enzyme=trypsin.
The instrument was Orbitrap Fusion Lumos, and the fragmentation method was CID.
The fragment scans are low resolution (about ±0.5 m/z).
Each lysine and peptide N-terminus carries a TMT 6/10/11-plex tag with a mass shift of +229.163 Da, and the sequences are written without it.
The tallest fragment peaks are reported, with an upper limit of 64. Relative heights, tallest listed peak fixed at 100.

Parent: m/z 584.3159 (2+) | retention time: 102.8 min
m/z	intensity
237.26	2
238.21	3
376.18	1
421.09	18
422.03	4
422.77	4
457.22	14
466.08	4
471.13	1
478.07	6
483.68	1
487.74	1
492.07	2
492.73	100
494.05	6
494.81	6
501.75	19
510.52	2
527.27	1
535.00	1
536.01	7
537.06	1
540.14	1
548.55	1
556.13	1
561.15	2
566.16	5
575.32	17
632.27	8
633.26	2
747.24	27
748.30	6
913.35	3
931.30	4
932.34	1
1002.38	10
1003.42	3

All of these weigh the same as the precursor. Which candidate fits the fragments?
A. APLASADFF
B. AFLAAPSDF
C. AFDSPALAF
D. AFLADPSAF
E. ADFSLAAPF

Answer: D (AFLADPSAF).

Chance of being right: 99%
Identified fragments: [(421.09, "y4"), (422.03, "y4 isotope"), (536.01, "y5"), (537.06, "y5 isotope"), (575.32, "precursor-H2O++"), (632.27, "b4"), (633.26, "b4 isotope"), (747.24, "b5"), (748.30, "b5 isotope"), (913.35, "b7-H2O"), (931.30, "b7"), (932.34, "b7 isotope"), (1002.38, "b8"), (1003.42, "b8 isotope")]